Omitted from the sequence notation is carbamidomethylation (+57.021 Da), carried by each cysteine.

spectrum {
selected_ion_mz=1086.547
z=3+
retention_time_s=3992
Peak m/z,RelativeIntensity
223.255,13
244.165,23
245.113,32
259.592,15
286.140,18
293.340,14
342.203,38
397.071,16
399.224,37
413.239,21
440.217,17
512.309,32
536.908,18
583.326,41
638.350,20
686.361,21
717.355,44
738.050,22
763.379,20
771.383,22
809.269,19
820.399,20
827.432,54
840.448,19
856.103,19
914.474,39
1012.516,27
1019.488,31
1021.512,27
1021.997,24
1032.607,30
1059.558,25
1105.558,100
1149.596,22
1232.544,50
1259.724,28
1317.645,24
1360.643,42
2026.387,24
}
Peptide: LLDAVLEFM[+15.9949]PAPTDIAAIKGVDEDGNEIER (prob. 90%)
PTMs: oxidation on M9
Chemical formula: C142H229N35O50S
Theoretical neutral mass: 3256.6173 Da
Bonds covered: 8 of 29
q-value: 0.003
Source protein: Elongation factor G (fusA, B0MHE9)
Precursor neutral mass: 3256.619 Da
Residues whose order the peaks leave open: L1-D3, L6-M9, P10-A11, P12-I18, G20-D24, G25-R30
Fragment annotation:
* 1105.56 = y21^2+
* 1232.54 = y11
* 717.36 = y6
* 1360.64 = y12
* 342.20 = b3
* 399.22 = int LDAV
* 512.31 = b5
* 1021.51 = y19^2+
* 1012.52 = y19-18^2+
* 413.24 = b4
* 286.14 = int DAV

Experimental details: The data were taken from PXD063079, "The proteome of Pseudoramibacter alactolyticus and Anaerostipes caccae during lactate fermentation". Organisms in this study: Anaerostipes caccae and Pseudoramibacter alactolyticus. Conditions of this sample: material: cells; time: mid-exponential phase. Enzyme used for proteolysis: trypsin. Acquired on Q Exactive with HCD.